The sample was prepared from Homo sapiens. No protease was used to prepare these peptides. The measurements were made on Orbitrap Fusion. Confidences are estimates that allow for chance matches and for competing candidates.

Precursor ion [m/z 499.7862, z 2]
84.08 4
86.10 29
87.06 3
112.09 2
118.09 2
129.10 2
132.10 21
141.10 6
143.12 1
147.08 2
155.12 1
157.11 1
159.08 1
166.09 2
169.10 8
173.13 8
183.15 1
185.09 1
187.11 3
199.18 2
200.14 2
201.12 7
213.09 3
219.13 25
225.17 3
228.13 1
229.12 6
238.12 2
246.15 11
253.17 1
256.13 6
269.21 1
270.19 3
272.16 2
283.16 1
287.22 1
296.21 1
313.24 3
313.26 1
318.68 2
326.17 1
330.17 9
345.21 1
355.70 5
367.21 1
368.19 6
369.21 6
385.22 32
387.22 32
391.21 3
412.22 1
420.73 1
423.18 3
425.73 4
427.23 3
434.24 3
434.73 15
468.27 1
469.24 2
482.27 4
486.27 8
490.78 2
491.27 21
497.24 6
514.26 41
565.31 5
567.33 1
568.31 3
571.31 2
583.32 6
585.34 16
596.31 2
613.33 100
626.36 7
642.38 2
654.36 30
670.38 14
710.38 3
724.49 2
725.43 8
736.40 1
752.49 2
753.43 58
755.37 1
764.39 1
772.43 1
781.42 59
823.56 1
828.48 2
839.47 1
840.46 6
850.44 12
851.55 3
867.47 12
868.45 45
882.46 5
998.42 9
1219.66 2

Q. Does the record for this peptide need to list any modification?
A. Negative.

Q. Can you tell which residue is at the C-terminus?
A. That is leucine or isoleucine (L/I).

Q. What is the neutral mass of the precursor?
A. Neutral mass: 997.558 Da; formula: (m/z − 1.00728) × 2.

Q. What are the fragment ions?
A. 753.43 b(7), 385.22 b(3), 654.36 b(6), 86.10 immonium L/I, 491.27 precursor-NH3 2+, 132.10 y(1), 867.47 b(8), 850.44 b(8)-NH3, 246.15 y(2), 725.43 a(7), 626.36 a(6), 369.21 internal PTAV, 368.19 b(3)-NH3, 583.32 b(5), 229.12 y(2)-NH3, 565.31 b(5)-H2O, 425.73 b(8)-NH3 2+, 434.24 b(8) 2+, 87.06 immonium N, 270.19 b(2), 490.78 precursor-H2O 2+, 112.09 immonium R-NH3, 272.16 internal TAV, 318.68 b(6)-H2O 2+, 736.40 b(7)-NH3, 253.17 b(2)-NH3, 367.21 b(3)-H2O, 839.47 a(8), 228.13 y(2)-H2O, 283.16 b(5)-H2O 2+, 345.21 y(3), 326.17 internal LDP

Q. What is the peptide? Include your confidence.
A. RLDPTAVNI
Confidence: 99%
Runners-up: none

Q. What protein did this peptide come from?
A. Zinc finger protein ZFAT (ZFAT, Q9P243), residues 1123 to 1131.

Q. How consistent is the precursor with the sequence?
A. Taking 499.7851 as the calculated m/z, the error equals +2.2 ppm.

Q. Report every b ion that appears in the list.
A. b2, b3, b5, b6, b7 and b8.

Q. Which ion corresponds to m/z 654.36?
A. The m/z 654.36 peak is b(6), meaning the first 6 residues (RLDPTA), charge 1+.